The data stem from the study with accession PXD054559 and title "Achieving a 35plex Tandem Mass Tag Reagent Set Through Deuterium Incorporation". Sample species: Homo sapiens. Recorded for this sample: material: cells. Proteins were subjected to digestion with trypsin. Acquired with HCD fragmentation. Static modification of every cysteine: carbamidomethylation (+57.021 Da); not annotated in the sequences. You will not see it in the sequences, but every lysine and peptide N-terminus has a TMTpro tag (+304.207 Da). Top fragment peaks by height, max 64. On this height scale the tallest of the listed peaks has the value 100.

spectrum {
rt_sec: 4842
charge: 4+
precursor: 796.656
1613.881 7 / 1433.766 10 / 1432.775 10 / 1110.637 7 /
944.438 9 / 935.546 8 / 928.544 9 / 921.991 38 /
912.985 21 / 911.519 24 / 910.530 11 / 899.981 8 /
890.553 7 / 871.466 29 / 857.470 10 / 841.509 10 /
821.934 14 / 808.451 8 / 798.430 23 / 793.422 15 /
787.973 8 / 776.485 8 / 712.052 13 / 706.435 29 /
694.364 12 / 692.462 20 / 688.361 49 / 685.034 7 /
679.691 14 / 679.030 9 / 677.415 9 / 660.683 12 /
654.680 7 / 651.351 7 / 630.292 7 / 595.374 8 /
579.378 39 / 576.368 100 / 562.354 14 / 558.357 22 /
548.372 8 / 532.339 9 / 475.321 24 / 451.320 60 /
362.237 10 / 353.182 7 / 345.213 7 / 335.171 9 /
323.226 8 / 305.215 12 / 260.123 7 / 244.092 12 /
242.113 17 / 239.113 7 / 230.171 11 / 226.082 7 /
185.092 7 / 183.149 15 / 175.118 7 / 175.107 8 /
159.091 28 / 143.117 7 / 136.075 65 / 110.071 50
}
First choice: GLTPPASYNLDDDQAAWENELQK (90%)
Calculated mass: 3182.6017 Da
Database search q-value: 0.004
Organism: Homo sapiens
Precursor neutral mass: 3182.595 Da
Order not fixed by the main ion series: P4-A6, Y8-D11, D12-E18, N19-E20
What each peak is:
Y immonium	136.075
W immonium	159.091
internal DQ	244.092
tag ion	305.215
internal PPAS	353.182
b1	362.237
y1	451.320
b2	475.321
a3	548.372
b3-18	558.357
y2-17	562.354
b3	576.368
y2	579.378
internal PPASYN	630.292
y9-17^2	688.361
y3	692.462
b6	841.509
b7-18	910.530
b7	928.544
y5	935.546
b11	1433.766